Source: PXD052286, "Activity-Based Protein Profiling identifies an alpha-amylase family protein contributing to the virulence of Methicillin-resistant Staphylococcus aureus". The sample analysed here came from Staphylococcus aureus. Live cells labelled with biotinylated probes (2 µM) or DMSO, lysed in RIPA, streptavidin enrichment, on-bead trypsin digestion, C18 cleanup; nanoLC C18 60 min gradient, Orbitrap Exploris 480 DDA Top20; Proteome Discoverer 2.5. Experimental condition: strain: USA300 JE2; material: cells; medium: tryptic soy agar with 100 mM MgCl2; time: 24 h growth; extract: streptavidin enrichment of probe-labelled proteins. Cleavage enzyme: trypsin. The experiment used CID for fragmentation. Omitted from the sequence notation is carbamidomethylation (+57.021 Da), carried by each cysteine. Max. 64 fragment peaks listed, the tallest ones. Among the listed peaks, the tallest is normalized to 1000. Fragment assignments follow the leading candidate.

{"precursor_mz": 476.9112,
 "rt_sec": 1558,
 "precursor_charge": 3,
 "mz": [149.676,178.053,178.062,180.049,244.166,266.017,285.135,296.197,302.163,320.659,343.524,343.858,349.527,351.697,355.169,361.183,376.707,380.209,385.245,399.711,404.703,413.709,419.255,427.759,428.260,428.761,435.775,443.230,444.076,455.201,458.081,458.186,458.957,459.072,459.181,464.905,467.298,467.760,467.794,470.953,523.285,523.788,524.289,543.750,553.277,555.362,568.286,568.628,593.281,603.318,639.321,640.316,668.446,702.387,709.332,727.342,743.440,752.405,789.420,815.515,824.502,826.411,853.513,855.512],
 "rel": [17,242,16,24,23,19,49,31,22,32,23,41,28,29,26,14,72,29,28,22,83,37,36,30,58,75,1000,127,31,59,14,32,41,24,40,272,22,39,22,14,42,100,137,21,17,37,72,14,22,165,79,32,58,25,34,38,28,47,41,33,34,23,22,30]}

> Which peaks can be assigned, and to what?
m/z 244.166: y2
m/z 302.163: y5++
m/z 320.659: b5++
m/z 351.697: y6++
m/z 355.169: b6-H2O++
m/z 404.703: b7-H2O++
m/z 413.709: b7++
m/z 543.750: b9++
m/z 553.277: b4
m/z 593.281: b10++
m/z 603.318: y5
m/z 640.316: b5
m/z 702.387: y6
m/z 709.332: b6-H2O
m/z 727.342: b6
m/z 789.420: y7
m/z 826.411: b7

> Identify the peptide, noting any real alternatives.
KFNYSSVMEVPK
Confidence: 99%
Alternatives: n/a

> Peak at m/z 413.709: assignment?
m/z 413.709, ion b7++, the first 7 residues (KFNYSSV), charge 2+.